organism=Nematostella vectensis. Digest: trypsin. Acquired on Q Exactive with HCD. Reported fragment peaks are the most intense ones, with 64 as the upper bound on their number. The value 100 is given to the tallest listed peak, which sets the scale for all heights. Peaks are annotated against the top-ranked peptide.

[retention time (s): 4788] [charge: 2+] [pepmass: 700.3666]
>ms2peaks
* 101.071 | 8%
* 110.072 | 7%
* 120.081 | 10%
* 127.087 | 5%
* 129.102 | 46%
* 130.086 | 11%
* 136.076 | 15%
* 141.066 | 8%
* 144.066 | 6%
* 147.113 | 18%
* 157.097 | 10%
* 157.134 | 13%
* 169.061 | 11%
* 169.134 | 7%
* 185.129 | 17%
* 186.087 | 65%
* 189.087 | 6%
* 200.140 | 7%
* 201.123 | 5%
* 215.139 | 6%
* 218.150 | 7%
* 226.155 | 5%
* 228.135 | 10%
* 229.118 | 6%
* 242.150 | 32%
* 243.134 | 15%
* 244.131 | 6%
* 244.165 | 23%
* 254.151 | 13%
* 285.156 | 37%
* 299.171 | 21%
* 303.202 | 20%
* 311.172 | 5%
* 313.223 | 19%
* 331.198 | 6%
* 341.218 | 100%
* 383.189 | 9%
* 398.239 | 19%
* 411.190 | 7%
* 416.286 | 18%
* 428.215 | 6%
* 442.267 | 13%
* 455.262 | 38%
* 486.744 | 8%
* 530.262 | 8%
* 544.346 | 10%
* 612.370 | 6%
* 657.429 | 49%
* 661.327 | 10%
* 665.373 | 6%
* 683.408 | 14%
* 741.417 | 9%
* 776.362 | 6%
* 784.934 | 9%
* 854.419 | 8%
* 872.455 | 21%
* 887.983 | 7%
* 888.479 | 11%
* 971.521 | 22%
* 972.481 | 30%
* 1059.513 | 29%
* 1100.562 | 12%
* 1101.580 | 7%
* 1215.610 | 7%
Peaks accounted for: 129.10 = y1-H2O, 130.09 = y1-NH3, 147.11 = y1, 157.13 = a2, 185.13 = b2, 226.16 = y2-H2O, 228.14 = AGV internal, 242.15 = b3, 244.13 = GVS internal, 244.17 = y2, 313.22 = a4, 331.20 = y3, 341.22 = b4, 486.74 = y9²⁺, 530.26 = y10²⁺, 661.33 = y6, 776.36 = y7, 972.48 = y9, 1059.51 = y10, 1215.61 = y12
Proposed sequence: LAGVSPVDGSWSPK
How sure: 0.99
Calculated mass: 1398.7143 Da
Intensity explained: 40%
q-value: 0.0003
Protein: Tudor domain-containing protein (NEMVEDRAFT_v1g245679, A7SJJ0)
Protein positions: 1592-1605
Observed mass: 1398.719 Da
Order taken from the database: L1-A2, P6-V7, G9-W11